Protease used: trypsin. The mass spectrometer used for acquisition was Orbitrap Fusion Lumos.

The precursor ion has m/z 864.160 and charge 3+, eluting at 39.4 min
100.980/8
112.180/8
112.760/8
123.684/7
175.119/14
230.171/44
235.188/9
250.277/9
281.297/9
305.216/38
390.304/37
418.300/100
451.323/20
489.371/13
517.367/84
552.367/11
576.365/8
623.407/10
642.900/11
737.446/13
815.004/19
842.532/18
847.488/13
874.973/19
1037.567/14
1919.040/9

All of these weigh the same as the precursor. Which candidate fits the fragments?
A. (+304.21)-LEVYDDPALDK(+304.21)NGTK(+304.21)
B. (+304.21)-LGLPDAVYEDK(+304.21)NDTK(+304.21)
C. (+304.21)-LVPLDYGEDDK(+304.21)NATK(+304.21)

C.

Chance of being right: 99%
Peaks accounted for:
- whole tag, 305.216
- a_1, 390.304
- b_1, 418.300
- y_1, 451.323
- a_2, 489.371
- b_2, 517.367
- y_2, 552.367
- y_5-H2O^2, 576.365
- y_3, 623.407
- y_6^2, 642.900
- y_4, 737.446
- b_5, 842.532
- y_10^2, 874.973
- y_13^2, 1037.567